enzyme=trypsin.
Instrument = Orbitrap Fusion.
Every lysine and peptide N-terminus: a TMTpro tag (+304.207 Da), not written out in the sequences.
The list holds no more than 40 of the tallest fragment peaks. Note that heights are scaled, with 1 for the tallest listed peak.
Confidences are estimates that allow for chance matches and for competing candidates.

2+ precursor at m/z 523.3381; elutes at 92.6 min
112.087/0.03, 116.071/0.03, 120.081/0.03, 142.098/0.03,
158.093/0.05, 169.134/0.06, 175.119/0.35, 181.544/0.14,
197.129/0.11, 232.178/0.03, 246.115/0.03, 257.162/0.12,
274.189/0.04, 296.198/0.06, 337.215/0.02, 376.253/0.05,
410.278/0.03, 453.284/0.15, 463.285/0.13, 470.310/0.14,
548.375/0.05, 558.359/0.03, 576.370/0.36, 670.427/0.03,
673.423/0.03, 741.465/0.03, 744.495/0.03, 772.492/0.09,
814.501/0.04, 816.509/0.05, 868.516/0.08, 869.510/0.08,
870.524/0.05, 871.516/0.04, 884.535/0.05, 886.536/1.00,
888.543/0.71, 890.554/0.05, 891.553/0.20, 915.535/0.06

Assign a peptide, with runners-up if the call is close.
{"ASLPVVR": "high"}

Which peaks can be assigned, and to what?
ion	m/z
imm R-NH3	112.087
y1-NH3	158.093
y1	175.119
y2-NH3	257.162
y2	274.189
int. PVV	296.198
b1	376.253
y4-NH3	453.284
b2	463.285
y4	470.310
a3	548.375
b3-H2O	558.359
b3	576.370
y6	670.427
b4	673.423
a5	744.495
b5	772.492

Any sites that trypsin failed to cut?
No missed sites.

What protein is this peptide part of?
Sickle tail protein (Skt, A2AQ25), residues 168 to 174 (not unique: other genes encoding it, 1).